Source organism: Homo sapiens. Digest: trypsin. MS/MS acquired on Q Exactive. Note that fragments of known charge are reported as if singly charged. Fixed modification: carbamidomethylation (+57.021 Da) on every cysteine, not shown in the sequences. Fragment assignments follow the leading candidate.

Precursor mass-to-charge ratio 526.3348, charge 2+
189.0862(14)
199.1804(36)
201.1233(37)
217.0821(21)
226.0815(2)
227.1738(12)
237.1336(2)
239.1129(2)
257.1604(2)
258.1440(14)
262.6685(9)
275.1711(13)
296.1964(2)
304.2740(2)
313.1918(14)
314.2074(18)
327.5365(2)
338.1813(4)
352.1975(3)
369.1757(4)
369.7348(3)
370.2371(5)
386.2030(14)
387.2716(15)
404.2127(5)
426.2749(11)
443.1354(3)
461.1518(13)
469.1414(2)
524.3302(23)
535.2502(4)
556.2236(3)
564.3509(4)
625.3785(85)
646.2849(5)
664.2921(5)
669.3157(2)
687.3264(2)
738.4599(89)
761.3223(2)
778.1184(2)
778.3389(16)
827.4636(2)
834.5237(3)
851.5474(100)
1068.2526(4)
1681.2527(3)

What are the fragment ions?
  387.2716 y3
  524.3302 y4
  262.6685 y4++
  625.3785 y5
  313.1918 y5++
  738.4599 y6
  369.7348 y6++
  851.5474 y7
  426.2749 y7++
  201.1233 b2
  314.2074 b3
  834.5237 y7-NH3
  296.1964 b3-H2O
  199.1804 II-CO internal
  227.1738 II internal
  237.1336 HV internal
  239.1129 TH internal
  338.1813 THV internal
  352.1975 LTH internal

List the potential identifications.
SIILTHVIR 99%

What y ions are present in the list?
y3, y4, y5, y6 and y7.

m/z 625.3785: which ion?
The signal at m/z 625.3785 is annotated y5: the last 5 residues (THVIR), charge 1+.